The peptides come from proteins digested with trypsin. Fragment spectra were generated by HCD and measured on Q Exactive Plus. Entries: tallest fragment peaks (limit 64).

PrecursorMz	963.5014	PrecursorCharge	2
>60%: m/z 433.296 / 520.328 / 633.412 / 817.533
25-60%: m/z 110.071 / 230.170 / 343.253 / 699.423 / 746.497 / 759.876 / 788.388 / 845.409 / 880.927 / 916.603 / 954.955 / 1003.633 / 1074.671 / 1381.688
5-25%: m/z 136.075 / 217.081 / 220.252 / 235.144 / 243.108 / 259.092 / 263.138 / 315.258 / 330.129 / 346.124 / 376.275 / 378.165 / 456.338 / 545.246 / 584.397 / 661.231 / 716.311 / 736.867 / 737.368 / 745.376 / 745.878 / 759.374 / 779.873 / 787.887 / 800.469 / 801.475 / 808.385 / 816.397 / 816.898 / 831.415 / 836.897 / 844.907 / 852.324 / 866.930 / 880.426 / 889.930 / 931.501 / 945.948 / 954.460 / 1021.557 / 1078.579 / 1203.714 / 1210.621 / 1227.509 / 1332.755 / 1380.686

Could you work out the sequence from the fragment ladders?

The precursor sits at m/z 963.5014 with charge 2+, so the neutral mass is 1924.988 Da.

Take water plus a proton (19.018) as the start and read the y series from the C-terminus:
y1 376.275: +357.257 = K(+229.16)
y2 433.296: +57.021 = G
y3 520.328: +87.032 = S
y4 633.412: +113.084 = L/I
y5 746.497: +113.085 = L/I
y6 817.533: +71.036 = A
y7 916.603: +99.070 = V
y8 1003.633: +87.030 = S
y9 1074.671: +71.038 = A
y10 1203.714: +129.043 = E
y11 1332.755: +129.041 = E
Final y -> MH+: 593.24 = a stretch of undetermined residues

The b series is read from the N-terminus and starts from a proton (1.007):
b2 263.138: +262.131 = a gap, perhaps V + Y
b3 378.165: +115.027 = D
b? 852.324: +474.159 = a stretch of undetermined residues

Joining the ladders at b 378.165 and y 1332.755: 216.08 = a gap, perhaps D + T, or E + S

The steps fix <262.131>D<216.08>EEASVALLSGK(tmt), where a mass stands for residues that they leave open. Any L could be I.

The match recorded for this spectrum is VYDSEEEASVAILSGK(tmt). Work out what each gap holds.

VY accounts for the 262.131 gap (calc. 262.132).
SE accounts for the 216.08 gap (calc. 216.075).
The peptide's calculated mass is 1924.983 Da.

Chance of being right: 99%
Labelled peaks: 376.275 is y1; 433.296 is y2; 520.328 is y3; 633.412 is y4; 746.497 is y5; 817.533 is y6; 916.603 is y7; 1003.633 is y8; 1074.671 is y9; 1203.714 is y10; 1332.755 is y11; 263.138 is b2; 378.165 is b3; 852.324 is b7; 235.144 is a2; 217.081 is internal SE; 259.092 is internal EE; 330.129 is internal EEA; 346.124 is internal SEE; 136.075 is imm Y; 230.170 is intact tag